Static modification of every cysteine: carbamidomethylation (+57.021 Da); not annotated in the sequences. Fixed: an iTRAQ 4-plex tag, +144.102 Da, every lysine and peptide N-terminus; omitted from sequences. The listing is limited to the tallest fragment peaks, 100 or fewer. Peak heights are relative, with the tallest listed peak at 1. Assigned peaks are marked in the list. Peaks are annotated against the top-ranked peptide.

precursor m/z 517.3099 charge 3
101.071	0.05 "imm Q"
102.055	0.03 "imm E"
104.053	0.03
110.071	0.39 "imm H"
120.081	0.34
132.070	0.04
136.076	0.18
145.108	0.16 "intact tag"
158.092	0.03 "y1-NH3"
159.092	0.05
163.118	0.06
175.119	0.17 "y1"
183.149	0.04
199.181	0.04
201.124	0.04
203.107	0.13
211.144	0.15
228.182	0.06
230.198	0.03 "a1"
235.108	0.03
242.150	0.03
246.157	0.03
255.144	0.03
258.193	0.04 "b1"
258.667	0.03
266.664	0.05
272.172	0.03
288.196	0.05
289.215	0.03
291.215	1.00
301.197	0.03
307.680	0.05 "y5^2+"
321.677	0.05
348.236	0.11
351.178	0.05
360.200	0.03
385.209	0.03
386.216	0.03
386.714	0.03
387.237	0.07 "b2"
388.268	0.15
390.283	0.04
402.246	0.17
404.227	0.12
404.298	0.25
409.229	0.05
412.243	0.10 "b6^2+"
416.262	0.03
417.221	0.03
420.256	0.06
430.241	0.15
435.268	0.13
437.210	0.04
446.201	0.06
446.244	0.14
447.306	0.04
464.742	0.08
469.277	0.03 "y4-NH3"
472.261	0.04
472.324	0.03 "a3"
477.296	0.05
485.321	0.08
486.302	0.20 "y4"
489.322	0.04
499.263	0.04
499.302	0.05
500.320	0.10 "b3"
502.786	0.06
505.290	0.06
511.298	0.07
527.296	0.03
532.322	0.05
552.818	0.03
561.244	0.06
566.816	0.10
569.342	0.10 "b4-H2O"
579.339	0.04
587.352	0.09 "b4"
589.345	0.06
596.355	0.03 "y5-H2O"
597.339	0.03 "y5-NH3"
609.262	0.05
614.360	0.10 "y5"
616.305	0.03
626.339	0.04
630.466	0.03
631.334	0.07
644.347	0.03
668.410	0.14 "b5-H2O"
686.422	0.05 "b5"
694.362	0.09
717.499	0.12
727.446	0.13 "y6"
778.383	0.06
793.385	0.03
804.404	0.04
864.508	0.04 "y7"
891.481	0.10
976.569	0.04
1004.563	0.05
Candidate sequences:
1) LELSVHLQPITR [very high]
Modifications: only the fixed ones
Formula: C67[13C]3H120N19[15N]O19
Precursor mass error: -2.0 ppm
Share of listed intensity explained: 27%
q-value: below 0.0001
From protein: U5 small nuclear ribonucleoprotein 200 kDa helicase (Snrnp200, Q6P4T2)
Protein's organism: Mus musculus
Precursor neutral mass: 1548.908 Da
Residues whose order the peaks leave open: P9-T11

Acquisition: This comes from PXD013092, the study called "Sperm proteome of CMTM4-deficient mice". In terms of species, the sample is from Mus musculus. Conditions of this sample: material: sperm; itraq mix: Cmtm4 knockout and wild type. Protease used: trypsin. What were the spectra measured on? Q Exactive.